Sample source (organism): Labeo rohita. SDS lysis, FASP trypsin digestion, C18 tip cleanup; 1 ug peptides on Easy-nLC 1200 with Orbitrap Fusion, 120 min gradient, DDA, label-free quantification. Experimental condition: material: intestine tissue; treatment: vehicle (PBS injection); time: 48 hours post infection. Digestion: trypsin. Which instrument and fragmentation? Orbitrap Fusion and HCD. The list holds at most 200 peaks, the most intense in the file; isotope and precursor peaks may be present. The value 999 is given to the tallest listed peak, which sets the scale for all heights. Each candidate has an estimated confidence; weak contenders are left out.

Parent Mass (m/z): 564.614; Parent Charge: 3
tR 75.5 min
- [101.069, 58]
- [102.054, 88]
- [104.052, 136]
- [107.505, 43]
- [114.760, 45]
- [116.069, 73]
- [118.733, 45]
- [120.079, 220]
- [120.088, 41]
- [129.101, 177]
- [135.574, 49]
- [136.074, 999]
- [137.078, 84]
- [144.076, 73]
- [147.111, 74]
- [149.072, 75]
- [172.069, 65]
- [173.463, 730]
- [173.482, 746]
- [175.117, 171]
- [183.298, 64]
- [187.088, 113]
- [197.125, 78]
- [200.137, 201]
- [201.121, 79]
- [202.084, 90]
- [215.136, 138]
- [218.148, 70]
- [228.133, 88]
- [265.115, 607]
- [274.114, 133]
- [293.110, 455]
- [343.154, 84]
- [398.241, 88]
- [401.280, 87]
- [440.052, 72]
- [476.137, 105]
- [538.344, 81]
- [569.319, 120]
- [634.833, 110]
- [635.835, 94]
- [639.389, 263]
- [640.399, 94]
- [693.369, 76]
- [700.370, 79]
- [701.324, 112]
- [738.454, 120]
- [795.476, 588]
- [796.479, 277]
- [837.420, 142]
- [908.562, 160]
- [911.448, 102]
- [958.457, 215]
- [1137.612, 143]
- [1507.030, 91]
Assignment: YEMMDNLGVTHLLR
How sure: 0.99
Mods: none
Cleavages seen: 10 of 13
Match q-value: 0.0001
Order not fixed by the main ion series: Y1-E2, D5-N6
Fragment matches: 102.054: imm E, 104.052: imm M, 136.074: imm Y, 137.078: imm Y M+1, 175.117: y(1), 200.137: internal NL-28, 201.121: internal VT, 228.133: internal NL, 265.115: a(2), 293.110: b(2), 398.241: y(7)(2+), 401.280: y(3), 538.344: y(4), 569.319: y(10)(2+), 634.833: y(11)(2+), 639.389: y(5), 700.370: y(12)(2+), 738.454: y(6), 795.476: y(7), 796.479: y(7) M+1, 908.562: y(8), 1137.612: y(10)